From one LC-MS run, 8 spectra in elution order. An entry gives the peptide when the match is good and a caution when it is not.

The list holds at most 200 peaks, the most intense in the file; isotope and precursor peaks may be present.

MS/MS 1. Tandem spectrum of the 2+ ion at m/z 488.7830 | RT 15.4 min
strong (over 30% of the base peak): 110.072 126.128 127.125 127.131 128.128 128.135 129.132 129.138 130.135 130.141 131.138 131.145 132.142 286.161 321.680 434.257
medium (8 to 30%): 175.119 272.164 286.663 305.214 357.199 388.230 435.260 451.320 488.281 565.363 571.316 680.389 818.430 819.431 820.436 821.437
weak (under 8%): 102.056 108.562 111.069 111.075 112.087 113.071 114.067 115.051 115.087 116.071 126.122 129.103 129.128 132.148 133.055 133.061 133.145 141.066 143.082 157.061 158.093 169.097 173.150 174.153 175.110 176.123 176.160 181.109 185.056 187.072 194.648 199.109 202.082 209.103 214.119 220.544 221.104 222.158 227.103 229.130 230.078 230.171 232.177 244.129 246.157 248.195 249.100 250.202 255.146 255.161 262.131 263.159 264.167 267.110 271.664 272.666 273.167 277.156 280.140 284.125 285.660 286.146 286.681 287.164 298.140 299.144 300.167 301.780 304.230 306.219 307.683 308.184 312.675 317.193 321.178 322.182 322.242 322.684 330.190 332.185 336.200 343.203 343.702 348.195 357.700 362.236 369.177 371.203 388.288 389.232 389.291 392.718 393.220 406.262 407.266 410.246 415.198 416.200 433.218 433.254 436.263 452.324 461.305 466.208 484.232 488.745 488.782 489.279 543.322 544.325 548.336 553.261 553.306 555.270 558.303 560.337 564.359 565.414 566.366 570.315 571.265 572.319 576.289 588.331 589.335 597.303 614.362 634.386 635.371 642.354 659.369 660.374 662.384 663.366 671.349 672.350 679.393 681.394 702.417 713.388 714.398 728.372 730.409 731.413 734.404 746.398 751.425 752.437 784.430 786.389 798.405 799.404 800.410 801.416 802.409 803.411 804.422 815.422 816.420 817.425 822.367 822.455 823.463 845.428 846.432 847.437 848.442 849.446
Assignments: y1 (175.119) | y2 (246.157) | y3 (317.193) | y4 (388.230) | b1 (362.236) | b3 (588.331) | b4 (659.369) | b5 (730.409) | y1-NH3 (158.093) | y2-NH3 (229.130) | y3-NH3 (300.167) | y4-NH3 (371.203) | y6-NH3 (597.303) | a3 (560.337) | parent²⁺ (488.281) | immonium E (102.056) | immonium R-NH3 (112.087) | tag ion (305.214) | reporter ion (126.122) | reporter ion (126.128) | reporter ion (127.125) | reporter ion (127.131) | reporter ion (128.128) | reporter ion (128.135) | reporter ion (129.128) | reporter ion (129.132) | reporter ion (129.138) | reporter ion (130.135) | reporter ion (130.141) | reporter ion (131.138) | reporter ion (131.145) | reporter ion (132.142) | reporter ion (132.148) | reporter ion (133.145) | y1 iso1 (176.123) | tag ion iso1 (306.219) | y4 iso1 (389.232) | parent²⁺ iso1 (488.782) | b3 iso1 (589.335) | b4 iso1 (660.374) | b5 iso1 (731.413)
What it could be:
  [TMTpro]-GPEAAAR at M+1 0.60

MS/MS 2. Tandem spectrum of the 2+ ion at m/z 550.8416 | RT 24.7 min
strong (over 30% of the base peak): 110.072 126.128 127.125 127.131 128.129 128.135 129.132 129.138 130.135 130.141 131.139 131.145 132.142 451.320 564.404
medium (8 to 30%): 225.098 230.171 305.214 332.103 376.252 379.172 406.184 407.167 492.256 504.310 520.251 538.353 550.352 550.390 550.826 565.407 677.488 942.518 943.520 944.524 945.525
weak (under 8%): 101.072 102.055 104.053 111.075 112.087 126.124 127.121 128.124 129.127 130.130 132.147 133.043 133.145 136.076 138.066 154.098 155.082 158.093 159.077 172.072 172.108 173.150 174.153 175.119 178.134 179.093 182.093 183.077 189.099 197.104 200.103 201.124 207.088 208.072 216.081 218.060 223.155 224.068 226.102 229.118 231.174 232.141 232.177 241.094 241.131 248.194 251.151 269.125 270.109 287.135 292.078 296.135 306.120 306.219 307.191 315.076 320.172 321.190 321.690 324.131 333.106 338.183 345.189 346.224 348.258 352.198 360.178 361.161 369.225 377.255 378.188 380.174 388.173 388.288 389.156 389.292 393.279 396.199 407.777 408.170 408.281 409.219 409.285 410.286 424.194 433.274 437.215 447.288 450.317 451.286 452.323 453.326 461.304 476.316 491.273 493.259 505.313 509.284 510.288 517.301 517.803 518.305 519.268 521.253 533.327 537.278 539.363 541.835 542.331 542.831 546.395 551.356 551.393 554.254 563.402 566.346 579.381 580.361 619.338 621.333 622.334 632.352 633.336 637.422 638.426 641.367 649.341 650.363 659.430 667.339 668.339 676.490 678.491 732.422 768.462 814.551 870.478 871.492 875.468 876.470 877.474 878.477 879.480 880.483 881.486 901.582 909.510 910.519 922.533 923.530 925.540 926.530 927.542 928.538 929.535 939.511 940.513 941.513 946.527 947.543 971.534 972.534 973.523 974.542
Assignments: y1 (451.320) | y2 (564.404) | y3 (677.488) | y4 (814.551) | y4²⁺ (407.777) | y5 (901.582) | b2 (200.103) | b3 (287.135) | b4 (424.194) | b5 (537.278) | b6 (650.363) | y2-H2O (546.395) | b2-H2O (182.093) | b2-NH3 (183.077) | b3-H2O (269.125) | b3-NH3 (270.109) | b4-H2O (406.184) | b4-NH3 (407.167) | b5-H2O (519.268) | b5-NH3 (520.251) | b6-H2O (632.352) | b6-NH3 (633.336) | a1 (101.072) | a2 (172.108) | a4 (396.199) | a5 (509.284) | parent-H2O²⁺ (541.835) | parent-NH3²⁺ (542.331) | AS internal (159.077) | SH-CO internal (197.104) | SH-H2O internal (207.088) | HL-CO internal (223.155) | SH internal (225.098) | HL internal (251.151) | ASH internal (296.135) | SHL-H2O internal (320.172) | SHL internal (338.183) | ASHL internal (409.219) | immonium H (110.072) | tag ion (305.214) | reporter ion (126.124) | reporter ion (126.128) | reporter ion (127.121) | reporter ion (127.125) | reporter ion (127.131) | reporter ion (128.124) | reporter ion (128.129) | reporter ion (128.135) | reporter ion (129.127) | reporter ion (129.132) | reporter ion (129.138) | reporter ion (130.130) | reporter ion (130.135) | reporter ion (130.141) | reporter ion (131.139) | reporter ion (131.145) | reporter ion (132.142) | reporter ion (132.147) | reporter ion (133.145) | immonium H iso1 (111.075) | SH internal iso1 (226.102) | tag ion iso1 (306.219) | b4-NH3 iso1 (408.170) | y4²⁺ iso1 (408.281) | y1 iso1 (452.323) | y1 iso2 (453.326) | a5 iso1 (510.288) | b5-NH3 iso1 (521.253) | parent-NH3²⁺ iso1 (542.831) | y2 iso1 (565.407) | y3 iso1 (678.491)
What it could be:
  QASHLLK[TMTpro] 0.95

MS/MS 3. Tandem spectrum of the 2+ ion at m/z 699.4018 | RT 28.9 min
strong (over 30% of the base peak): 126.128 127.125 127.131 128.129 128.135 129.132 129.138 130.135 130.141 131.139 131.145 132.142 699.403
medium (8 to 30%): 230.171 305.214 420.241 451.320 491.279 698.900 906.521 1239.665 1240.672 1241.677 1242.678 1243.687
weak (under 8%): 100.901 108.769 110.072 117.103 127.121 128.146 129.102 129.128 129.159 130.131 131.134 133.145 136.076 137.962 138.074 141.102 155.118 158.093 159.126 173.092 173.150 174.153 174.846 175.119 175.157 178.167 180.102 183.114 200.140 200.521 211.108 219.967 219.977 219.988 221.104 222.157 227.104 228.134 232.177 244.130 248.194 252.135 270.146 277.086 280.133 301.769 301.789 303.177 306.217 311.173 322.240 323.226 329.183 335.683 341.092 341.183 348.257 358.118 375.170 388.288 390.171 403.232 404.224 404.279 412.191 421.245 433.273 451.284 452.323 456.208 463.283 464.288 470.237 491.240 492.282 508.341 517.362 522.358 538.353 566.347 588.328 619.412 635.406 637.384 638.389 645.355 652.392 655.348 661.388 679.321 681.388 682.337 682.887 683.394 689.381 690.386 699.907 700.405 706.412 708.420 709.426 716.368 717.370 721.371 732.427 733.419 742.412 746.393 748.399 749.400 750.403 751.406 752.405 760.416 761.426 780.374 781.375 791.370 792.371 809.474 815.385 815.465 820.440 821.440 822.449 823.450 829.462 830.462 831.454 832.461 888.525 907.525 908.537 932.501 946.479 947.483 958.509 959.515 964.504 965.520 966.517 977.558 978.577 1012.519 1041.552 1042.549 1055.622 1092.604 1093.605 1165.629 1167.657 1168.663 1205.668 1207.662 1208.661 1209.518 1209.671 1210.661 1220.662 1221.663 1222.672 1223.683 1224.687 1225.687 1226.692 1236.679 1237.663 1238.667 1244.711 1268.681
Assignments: y1 (451.320) | y2 (566.347) | y3 (637.384) | y4 (708.420) | y5 (809.474) | y6 (906.521) | y7 (977.558) | b1 (420.241) | b2 (491.279) | b3 (588.328) | b4 (689.381) | b5 (760.416) | b6 (831.454) | b7 (946.479) | b5-H2O (742.412) | a2 (463.283) | a4 (661.388) | parent²⁺ (698.900) | TAA internal (244.130) | APT-H2O internal (252.135) | APT internal (270.146) | APTA internal (341.183) | PTAAD internal (456.208) | tag ion (305.214) | reporter ion (126.128) | reporter ion (127.121) | reporter ion (127.125) | reporter ion (127.131) | reporter ion (128.129) | reporter ion (128.135) | reporter ion (129.128) | reporter ion (129.132) | reporter ion (129.138) | reporter ion (130.131) | reporter ion (130.135) | reporter ion (130.141) | reporter ion (131.134) | reporter ion (131.139) | reporter ion (131.145) | reporter ion (132.142) | reporter ion (133.145) | tag ion iso1 (306.217) | b1 iso1 (421.245) | y1 iso1 (452.323) | a2 iso1 (464.288) | b2 iso1 (492.282) | y3 iso1 (638.389) | b4 iso1 (690.386) | parent²⁺ iso1 (699.403) | parent²⁺ iso2 (699.907) | parent²⁺ iso3 (700.405) | y4 iso1 (709.426) | b5 iso1 (761.426) | b6 iso1 (832.461) | y6 iso1 (907.525) | b7 iso1 (947.483)
What it could be:
  [TMTpro]-DAPTAADK[TMTpro] at M+1 0.99

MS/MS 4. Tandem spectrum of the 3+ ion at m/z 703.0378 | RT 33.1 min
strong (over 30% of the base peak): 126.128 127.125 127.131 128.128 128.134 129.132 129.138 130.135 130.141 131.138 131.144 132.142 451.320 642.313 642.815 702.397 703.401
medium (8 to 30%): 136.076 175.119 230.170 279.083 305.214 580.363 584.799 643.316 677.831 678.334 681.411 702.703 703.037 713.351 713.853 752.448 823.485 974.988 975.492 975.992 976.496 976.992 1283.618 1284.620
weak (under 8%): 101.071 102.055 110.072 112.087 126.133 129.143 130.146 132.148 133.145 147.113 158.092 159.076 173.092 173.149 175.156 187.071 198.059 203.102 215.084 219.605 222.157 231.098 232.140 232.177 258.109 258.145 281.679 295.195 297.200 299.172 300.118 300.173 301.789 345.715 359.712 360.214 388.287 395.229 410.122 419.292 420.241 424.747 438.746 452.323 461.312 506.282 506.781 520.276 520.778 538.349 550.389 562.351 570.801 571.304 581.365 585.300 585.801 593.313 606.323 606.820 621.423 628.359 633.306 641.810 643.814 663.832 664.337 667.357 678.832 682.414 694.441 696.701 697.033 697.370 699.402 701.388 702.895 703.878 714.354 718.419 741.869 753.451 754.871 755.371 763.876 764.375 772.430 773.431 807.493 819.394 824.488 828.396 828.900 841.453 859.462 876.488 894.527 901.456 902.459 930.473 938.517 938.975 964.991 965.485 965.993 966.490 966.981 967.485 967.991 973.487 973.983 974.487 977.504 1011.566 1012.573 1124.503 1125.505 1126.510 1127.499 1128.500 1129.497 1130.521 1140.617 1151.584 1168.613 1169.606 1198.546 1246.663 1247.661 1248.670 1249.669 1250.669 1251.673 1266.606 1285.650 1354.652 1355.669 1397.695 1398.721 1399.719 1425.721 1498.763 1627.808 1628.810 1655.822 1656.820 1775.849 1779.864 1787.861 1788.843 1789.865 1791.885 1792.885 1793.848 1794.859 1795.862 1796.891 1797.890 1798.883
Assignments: y1 (451.320) | y2 (580.363) | y3 (681.411) | y4 (752.448) | y5 (823.485) | y6 (938.517) | b1 (461.312) | b3 (718.419) | b3²⁺ (359.712) | b4²⁺ (395.229) | b5 (876.488) | b5²⁺ (438.746) | b6²⁺ (520.276) | b7²⁺ (584.799) | b8 (1283.618) | b8²⁺ (642.313) | b9 (1354.652) | b9²⁺ (677.831) | b10²⁺ (713.351) | b11²⁺ (763.876) | b12²⁺ (828.396) | y2-H2O (562.351) | y2-H2O²⁺ (281.679) | b3-NH3 (701.388) | b4-NH3 (772.430) | b5-NH3 (859.462) | b8-H2O²⁺ (633.306) | b11-H2O²⁺ (754.871) | b12-H2O²⁺ (819.394) | parent-H2O³⁺ (696.701) | parent³⁺ (702.703) | AS internal (159.076) | AT internal (173.092) | DA internal (187.071) | TE-CO internal (203.102) | TE internal (231.098) | QE internal (258.109) | immonium Q (101.071) | immonium E (102.055) | immonium R-NH3 (112.087) | immonium Y (136.076) | tag ion (305.214) | reporter ion (126.128) | reporter ion (126.133) | reporter ion (127.125) | reporter ion (127.131) | reporter ion (128.128) | reporter ion (128.134) | reporter ion (129.132) | reporter ion (129.138) | reporter ion (129.143) | reporter ion (130.135) | reporter ion (130.141) | reporter ion (130.146) | reporter ion (131.138) | reporter ion (131.144) | reporter ion (132.142) | reporter ion (132.148) | reporter ion (133.145) | b3²⁺ iso1 (360.214) | y1 iso1 (452.323) | b6²⁺ iso1 (520.778) | y2 iso1 (581.365) | b7²⁺ iso1 (585.300) | b7²⁺ iso2 (585.801) | b8²⁺ iso1 (642.815) | b8²⁺ iso2 (643.316) | b8²⁺ iso3 (643.814) | b9²⁺ iso1 (678.334) | b9²⁺ iso2 (678.832) | y3 iso1 (682.414) | parent-H2O³⁺ iso1 (697.033) | parent-H2O³⁺ iso2 (697.370) | b3-NH3 iso1 (702.397) | parent³⁺ iso1 (703.037) | b10²⁺ iso1 (713.853) | b10²⁺ iso2 (714.354) | y4 iso1 (753.451) | b11-H2O²⁺ iso1 (755.371) | b11²⁺ iso1 (764.375) | b4-NH3 iso1 (773.431) | y5 iso1 (824.488) | b12²⁺ iso1 (828.900) | b8 iso1 (1284.620)
What it could be:
  [TMTpro]-RQEASYEDAATEK[TMTpro] at M+1 0.99

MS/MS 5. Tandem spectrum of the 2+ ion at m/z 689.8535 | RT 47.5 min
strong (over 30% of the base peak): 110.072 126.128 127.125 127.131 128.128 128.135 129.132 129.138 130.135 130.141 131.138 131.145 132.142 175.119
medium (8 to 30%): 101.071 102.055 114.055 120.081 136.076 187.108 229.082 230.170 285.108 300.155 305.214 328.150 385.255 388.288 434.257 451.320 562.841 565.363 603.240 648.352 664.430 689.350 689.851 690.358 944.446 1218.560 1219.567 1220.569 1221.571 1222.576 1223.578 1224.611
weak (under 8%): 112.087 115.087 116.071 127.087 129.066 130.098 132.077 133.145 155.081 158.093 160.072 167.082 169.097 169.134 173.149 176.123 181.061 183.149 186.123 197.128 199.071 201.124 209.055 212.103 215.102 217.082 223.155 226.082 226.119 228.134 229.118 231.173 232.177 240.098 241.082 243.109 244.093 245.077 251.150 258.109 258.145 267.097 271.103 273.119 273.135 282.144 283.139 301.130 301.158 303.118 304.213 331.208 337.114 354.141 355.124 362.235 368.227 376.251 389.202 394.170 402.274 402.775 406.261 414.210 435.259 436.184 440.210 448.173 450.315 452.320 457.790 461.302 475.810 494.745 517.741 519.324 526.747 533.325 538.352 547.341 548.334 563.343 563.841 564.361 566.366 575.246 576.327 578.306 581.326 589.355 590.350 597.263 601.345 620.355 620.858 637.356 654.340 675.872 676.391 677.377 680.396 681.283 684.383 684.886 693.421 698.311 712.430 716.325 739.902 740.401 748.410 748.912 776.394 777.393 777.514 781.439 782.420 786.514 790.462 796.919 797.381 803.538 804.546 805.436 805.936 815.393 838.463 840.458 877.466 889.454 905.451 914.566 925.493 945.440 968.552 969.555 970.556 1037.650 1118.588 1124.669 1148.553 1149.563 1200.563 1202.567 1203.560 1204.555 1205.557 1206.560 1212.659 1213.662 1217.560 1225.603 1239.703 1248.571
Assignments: y1 (175.119) | y5 (597.263) | y6 (698.311) | y7 (797.381) | y8 (944.446) | b1 (434.257) | b2 (581.326) | b3 (680.396) | b4 (781.439) | b5 (838.463) | b6 (925.493) | y1-NH3 (158.093) | y2-NH3 (273.119) | y3-NH3 (436.184) | y6-NH3 (681.283) | a1 (406.261) | parent²⁺ (689.350) | immonium E (102.055) | immonium R-NH3 (112.087) | immonium F (120.081) | immonium Y (136.076) | tag ion (305.214) | reporter ion (126.128) | reporter ion (127.125) | reporter ion (127.131) | reporter ion (128.128) | reporter ion (128.135) | reporter ion (129.132) | reporter ion (129.138) | reporter ion (130.135) | reporter ion (130.141) | reporter ion (131.138) | reporter ion (131.145) | reporter ion (132.142) | reporter ion (133.145) | y1 iso1 (176.123) | b1 iso1 (435.259) | parent²⁺ iso1 (689.851) | parent²⁺ iso2 (690.358)
What it could be:
  [TMTpro]-EFVTGSYDR at M+1 0.99

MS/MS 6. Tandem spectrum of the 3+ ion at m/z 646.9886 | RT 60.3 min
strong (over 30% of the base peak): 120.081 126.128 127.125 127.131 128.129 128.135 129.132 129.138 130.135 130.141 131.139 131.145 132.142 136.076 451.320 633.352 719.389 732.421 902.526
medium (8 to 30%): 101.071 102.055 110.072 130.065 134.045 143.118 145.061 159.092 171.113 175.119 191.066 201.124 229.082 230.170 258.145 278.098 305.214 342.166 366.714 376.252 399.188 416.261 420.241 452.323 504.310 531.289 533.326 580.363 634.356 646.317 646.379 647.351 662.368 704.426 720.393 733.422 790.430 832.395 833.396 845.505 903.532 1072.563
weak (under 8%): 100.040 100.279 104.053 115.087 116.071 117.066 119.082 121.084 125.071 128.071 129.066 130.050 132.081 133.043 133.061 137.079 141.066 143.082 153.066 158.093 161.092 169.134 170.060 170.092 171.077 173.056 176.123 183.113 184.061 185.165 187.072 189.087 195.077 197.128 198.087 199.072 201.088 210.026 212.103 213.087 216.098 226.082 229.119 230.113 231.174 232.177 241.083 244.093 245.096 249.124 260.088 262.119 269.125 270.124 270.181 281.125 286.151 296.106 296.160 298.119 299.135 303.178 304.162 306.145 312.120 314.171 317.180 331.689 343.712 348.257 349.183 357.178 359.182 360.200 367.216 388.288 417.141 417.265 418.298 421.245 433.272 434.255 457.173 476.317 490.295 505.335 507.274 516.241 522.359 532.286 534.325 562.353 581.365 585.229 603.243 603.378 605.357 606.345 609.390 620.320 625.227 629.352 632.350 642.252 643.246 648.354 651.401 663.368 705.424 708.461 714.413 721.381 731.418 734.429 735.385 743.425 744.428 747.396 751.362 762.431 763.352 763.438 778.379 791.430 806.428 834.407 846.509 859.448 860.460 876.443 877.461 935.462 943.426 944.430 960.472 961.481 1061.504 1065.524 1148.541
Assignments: y1 (175.119) | y2 (303.178) | y3 (416.261) | y4 (531.289) | y6 (832.395) | y8 (1061.504) | y9 (1148.541) | b1 (420.241) | b2 (533.326) | b3 (662.368) | b4 (719.389) | b5 (790.430) | b6 (877.461) | y1-NH3 (158.093) | y2-NH3 (286.151) | y7-NH3 (943.426) | b6-H2O (859.448) | a2 (505.335) | a5 (762.431) | GAS-H2O internal (198.087) | GAS internal (216.098) | DIQ internal (357.178) | WDD internal (417.141) | immonium Q (101.071) | immonium E (102.055) | immonium W (159.092) | tag ion (305.214) | reporter ion (126.128) | reporter ion (127.125) | reporter ion (127.131) | reporter ion (128.129) | reporter ion (128.135) | reporter ion (129.132) | reporter ion (129.138) | reporter ion (130.135) | reporter ion (130.141) | reporter ion (131.139) | reporter ion (131.145) | reporter ion (132.142) | y1 iso1 (176.123) | y3 iso1 (417.265) | b1 iso1 (421.245) | b2 iso1 (534.325) | b3 iso1 (663.368) | b4 iso1 (720.393) | a5 iso1 (763.438) | b5 iso1 (791.430) | y6 iso1 (833.396) | y6 iso2 (834.407) | y7-NH3 iso1 (944.430)
What it could be:
  [TMTpro]-DIEGASTQWDDIQR at M+1 0.99

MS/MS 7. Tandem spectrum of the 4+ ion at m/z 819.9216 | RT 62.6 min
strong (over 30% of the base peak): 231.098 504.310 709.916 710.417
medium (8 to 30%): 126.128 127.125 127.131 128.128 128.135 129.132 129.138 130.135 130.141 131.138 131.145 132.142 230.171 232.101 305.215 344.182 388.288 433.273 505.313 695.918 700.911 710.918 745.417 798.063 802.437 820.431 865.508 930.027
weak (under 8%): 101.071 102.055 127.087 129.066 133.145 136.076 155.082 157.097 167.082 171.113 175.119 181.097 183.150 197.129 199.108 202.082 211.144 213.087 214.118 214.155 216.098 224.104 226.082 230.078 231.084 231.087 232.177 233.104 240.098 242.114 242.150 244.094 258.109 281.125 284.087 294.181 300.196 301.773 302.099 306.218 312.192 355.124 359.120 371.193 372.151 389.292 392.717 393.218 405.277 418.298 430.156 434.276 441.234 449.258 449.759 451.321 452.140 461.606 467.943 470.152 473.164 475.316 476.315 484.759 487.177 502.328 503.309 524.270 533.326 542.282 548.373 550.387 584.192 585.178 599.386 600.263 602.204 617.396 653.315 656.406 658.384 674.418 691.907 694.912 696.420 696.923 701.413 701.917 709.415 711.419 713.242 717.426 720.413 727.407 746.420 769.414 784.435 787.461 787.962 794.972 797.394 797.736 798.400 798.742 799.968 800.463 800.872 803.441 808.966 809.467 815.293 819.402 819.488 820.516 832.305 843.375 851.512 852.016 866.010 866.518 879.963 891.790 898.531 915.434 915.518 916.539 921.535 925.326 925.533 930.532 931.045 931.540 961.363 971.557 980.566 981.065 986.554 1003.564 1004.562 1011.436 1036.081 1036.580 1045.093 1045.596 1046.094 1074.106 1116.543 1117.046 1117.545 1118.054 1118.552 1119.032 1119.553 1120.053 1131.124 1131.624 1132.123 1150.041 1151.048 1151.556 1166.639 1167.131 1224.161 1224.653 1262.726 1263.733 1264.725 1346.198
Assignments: y2 (231.098) | y3 (344.182) | b1 (433.273) | b2 (504.310) | b4 (658.384) | b5 (745.417) | b6 (802.437) | b9²⁺ (709.916) | b11²⁺ (808.966) | b12²⁺ (865.508) | b13²⁺ (930.027) | y2-H2O (213.087) | b5-H2O (727.407) | b6-H2O (784.435) | b9-H2O²⁺ (700.911) | b11-H2O²⁺ (799.968) | b14-H2O²⁺ (971.557) | a1 (405.277) | a2 (476.315) | a5 (717.426) | PG-CO internal (127.087) | PG internal (155.082) | PT-CO internal (171.113) | PT-H2O internal (181.097) | LP-CO internal (183.150) | PT internal (199.108) | GSG internal (202.082) | LP internal (211.144) | QI-CO internal (214.155) | NE-CO internal (216.098) | PGS-H2O internal (224.104) | NE-H2O internal (226.082) | DN internal (230.078) | EQ-H2O internal (240.098) | PGS internal (242.114) | QI internal (242.150) | NE internal (244.094) | EQ internal (258.109) | EGD-H2O internal (284.087) | PTI-H2O internal (294.181) | EGD internal (302.099) | PTI internal (312.192) | DNE internal (359.120) | EQI internal (371.193) | NEQ internal (372.151) | ADNE internal (430.156) | PTIE internal (441.234) | DNEQ internal (487.177) | PTIET internal (542.282) | PSK[TMTpro]-H2O internal (599.386) | PSK[TMTpro] internal (617.396) | GPSK[TMTpro] internal (674.418) | immonium Q (101.071) | immonium E (102.055) | tag ion (305.215) | reporter ion (126.128) | reporter ion (127.125) | reporter ion (127.131) | reporter ion (128.128) | reporter ion (128.135) | reporter ion (129.132) | reporter ion (129.138) | reporter ion (130.135) | reporter ion (130.141) | reporter ion (131.138) | reporter ion (131.145) | reporter ion (132.142) | reporter ion (133.145) | y2 iso1 (232.101) | y2 iso2 (233.104) | tag ion iso1 (306.218) | b1 iso1 (434.276) | b2 iso1 (505.313) | b9-H2O²⁺ iso1 (701.413) | b9-H2O²⁺ iso2 (701.917) | b9²⁺ iso1 (710.417) | b9²⁺ iso2 (710.918) | b9²⁺ iso3 (711.419) | b5 iso1 (746.420) | b11-H2O²⁺ iso1 (800.463) | b6 iso1 (803.441) | b11²⁺ iso1 (809.467) | b12²⁺ iso1 (866.010) | b12²⁺ iso2 (866.518) | b13²⁺ iso1 (930.532)
What it could be:
  [TMTpro]-QAPGSGPSK[TMTpro]PTIETEGDADNEQILPD at M+2 0.95

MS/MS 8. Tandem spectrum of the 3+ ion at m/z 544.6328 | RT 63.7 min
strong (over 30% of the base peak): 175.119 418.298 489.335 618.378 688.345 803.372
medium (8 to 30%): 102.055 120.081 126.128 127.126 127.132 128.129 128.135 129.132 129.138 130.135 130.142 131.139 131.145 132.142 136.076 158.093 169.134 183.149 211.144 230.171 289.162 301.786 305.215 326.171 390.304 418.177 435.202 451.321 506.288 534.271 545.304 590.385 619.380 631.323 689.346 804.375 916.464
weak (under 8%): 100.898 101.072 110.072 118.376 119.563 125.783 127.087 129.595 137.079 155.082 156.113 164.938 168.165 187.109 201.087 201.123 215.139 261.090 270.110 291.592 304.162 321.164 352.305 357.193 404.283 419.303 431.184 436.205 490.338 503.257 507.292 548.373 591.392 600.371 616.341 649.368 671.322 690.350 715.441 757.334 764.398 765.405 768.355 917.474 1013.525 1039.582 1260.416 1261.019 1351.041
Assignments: y1 (175.119) | y2 (304.162) | y3 (435.202) | y4 (534.271) | y5 (631.323) | y6 (688.345) | y7 (803.372) | y8 (916.464) | b1 (418.298) | b2 (489.335) | b3 (618.378) | y1-NH3 (158.093) | y3-NH3 (418.177) | y6-NH3 (671.322) | b3-H2O (600.371) | a1 (390.304) | a3 (590.385) | GP-CO internal (127.087) | GP internal (155.082) | PL-CO internal (183.149) | AE internal (201.087) | PL internal (211.144) | ME internal (261.090) | DGP internal (270.110) | PLD internal (326.171) | immonium E (102.055) | tag ion (305.215) | reporter ion (126.128) | reporter ion (127.126) | reporter ion (127.132) | reporter ion (128.129) | reporter ion (128.135) | reporter ion (129.132) | reporter ion (129.138) | reporter ion (130.135) | reporter ion (130.142) | reporter ion (131.139) | reporter ion (131.145) | reporter ion (132.142) | b1 iso1 (419.303) | y3 iso1 (436.205) | b2 iso1 (490.338) | a3 iso1 (591.392) | b3 iso1 (619.380) | y6 iso1 (689.346) | y6 iso2 (690.350) | y7 iso1 (804.375) | y8 iso1 (917.474)
What it could be:
  [TMTpro]-IAEPLDGPVMER at M+1 0.99

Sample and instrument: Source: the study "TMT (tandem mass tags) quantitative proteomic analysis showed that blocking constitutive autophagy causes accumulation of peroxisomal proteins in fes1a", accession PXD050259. Organism(s): Arabidopsis thaliana. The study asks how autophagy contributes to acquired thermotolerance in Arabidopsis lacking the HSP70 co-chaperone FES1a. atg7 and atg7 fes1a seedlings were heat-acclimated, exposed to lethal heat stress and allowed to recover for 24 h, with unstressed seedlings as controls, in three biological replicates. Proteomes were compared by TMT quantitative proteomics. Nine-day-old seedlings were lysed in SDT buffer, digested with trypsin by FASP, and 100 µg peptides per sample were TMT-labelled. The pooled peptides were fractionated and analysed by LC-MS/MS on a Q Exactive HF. Recorded for this sample: material: seedlings; medium: MS solid medium. Peptides were generated by digestion with trypsin. How were the spectra acquired? On Q Exactive HF, using HCD.